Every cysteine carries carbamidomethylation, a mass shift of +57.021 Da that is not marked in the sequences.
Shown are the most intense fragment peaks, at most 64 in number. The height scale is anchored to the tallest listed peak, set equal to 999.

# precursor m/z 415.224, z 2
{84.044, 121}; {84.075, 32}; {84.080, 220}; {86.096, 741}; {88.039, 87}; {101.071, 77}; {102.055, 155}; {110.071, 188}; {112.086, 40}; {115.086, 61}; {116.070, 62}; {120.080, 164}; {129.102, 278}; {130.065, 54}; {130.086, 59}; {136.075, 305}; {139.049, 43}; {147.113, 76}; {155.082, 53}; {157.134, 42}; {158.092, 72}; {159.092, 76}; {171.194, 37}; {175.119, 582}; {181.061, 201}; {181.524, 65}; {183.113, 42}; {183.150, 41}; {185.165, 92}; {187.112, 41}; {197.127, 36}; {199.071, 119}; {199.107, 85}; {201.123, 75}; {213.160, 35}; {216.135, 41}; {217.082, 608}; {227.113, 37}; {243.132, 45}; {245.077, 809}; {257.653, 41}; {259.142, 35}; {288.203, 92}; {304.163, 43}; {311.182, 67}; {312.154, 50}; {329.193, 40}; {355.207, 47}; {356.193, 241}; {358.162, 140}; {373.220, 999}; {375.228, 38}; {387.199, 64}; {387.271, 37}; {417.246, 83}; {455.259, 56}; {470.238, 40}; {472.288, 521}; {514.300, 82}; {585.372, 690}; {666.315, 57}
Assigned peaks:
- 175.119: y1+
- 373.220: y3+
- 472.288: y4+
- 585.372: y5+
- 245.077: b2+
- 358.162: b3+
- 158.092: y1-NH3+
- 259.142: y2-NH3+
- 355.207: y3-H2O+
- 356.193: y3-NH3+
- 455.259: y4-NH3+
- 88.039: a1+
- 217.082: a2+
- 185.165: LV-CO internal
- 197.127: VP internal
- 199.107: PT internal
- 213.160: LV internal
- 84.044: imm E-H2O
- 86.096: imm L/I
- 102.055: imm E
- 112.086: imm R-NH3
Sequences that fit:
* DELVPTR (near certain, 98%)
Chemical formula: C35H60N10O13
Bond coverage: 4 of 6
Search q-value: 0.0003
From protein: Phospholipase/carboxylesterase (TGME49_254690, S8FDB7)
Location: 268-274
Protein's organism: Toxoplasma gondii

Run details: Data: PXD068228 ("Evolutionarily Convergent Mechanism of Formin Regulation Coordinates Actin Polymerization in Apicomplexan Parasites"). The sample analysed here came from Toxoplasma gondii ME49. Recorded for this sample: strain: ME49; extract: in-gel tryptic digest. Proteins were proteolysed with trypsin. Recorded on Orbitrap Eclipse.